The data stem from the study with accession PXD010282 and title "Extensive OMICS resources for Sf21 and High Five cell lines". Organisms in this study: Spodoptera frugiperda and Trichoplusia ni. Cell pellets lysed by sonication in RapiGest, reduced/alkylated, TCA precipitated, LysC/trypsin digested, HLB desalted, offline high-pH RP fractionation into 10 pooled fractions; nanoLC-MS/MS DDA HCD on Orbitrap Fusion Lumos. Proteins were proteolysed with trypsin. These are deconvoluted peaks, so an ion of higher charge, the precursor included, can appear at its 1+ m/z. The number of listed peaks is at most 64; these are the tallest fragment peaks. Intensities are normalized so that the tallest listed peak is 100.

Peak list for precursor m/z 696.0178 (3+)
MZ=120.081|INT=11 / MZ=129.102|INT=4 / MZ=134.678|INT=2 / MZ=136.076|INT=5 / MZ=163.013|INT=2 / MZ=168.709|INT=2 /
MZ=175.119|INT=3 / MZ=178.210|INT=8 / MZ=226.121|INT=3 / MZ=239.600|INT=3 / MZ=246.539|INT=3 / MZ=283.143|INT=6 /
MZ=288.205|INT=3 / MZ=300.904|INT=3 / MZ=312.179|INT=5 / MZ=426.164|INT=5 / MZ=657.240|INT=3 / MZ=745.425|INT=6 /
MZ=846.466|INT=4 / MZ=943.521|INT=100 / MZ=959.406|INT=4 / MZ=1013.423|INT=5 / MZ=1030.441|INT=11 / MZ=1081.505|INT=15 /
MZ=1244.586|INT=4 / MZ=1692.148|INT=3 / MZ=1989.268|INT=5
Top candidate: GSAC[+57.0215]PSGVWGAIPTSQLELR (probable)
Modifications: carbamidomethylation on C4
Formula: C90H144N26O29S
Calculated monoisotopic mass: 2085.0313 Da
Backbone bonds with an ion: 7 of 19
Observed mass: 2085.032 Da
Residues the ladder does not order: G1-G10, S15-E18
Labelled peaks:
- 943.521: y8
- 1030.441: b11
- 745.425: y6
- 959.406: b10
- 846.466: y7
- 175.119: y1
- 288.205: y2